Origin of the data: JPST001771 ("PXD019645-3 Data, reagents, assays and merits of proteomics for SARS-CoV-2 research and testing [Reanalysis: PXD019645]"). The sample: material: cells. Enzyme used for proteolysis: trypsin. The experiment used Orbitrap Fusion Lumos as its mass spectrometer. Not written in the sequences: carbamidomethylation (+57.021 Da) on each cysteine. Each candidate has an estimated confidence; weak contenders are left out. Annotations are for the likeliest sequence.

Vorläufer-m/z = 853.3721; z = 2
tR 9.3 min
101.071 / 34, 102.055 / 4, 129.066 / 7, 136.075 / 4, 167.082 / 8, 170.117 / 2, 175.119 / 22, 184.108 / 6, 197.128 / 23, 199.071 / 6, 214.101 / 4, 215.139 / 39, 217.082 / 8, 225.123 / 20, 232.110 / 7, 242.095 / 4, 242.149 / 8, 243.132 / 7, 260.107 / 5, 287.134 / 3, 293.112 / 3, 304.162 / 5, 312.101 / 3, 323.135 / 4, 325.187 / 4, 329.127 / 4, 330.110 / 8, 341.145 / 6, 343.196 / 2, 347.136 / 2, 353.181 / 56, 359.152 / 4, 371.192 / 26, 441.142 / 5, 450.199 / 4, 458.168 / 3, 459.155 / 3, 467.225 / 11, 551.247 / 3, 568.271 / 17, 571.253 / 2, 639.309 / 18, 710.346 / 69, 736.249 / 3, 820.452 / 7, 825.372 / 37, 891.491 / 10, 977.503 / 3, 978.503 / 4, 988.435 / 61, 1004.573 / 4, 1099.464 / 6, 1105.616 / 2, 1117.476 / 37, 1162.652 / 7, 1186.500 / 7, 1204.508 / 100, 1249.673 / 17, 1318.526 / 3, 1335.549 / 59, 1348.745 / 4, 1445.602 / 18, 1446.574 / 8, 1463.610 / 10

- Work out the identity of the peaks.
  y1	175.119
y2	304.162
y3	467.225
y4	568.271
y5	639.309
y6	710.346
y7	825.372
y8	988.435
y9	1117.476
y10	1204.508
y11	1335.549
y12	1463.610
b2	243.132
b3	371.192
y2-NH3	287.134
y3-NH3	450.199
y4-NH3	551.247
y9-H2O	1099.464
y10-H2O	1186.500
y11-NH3	1318.526
y12-H2O	1445.602
y12-NH3	1446.574
b2-H2O	225.123
b3-H2O	353.181
b5-H2O	571.253
a1	102.055
a2	215.139
a3	343.196
internal SE-H2O	199.071
internal SE	217.082
internal QM-CO	232.110
internal IQ	242.149
internal QM	260.107
internal EY	293.112
internal QMS-H2O	329.127
internal QMS	347.136
imm(Q)	101.071
imm(Y)	136.075

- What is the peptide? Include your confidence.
  EIQMSEYDAATYER - firm, 99%

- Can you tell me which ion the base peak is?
  m/z 1204.508 = y10; the last 10 residues (SEYDAATYER), charge 1+.

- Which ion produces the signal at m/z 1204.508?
  You are looking at y10 at m/z 1204.508, which corresponds to the last 10 residues (SEYDAATYER), charge 1+.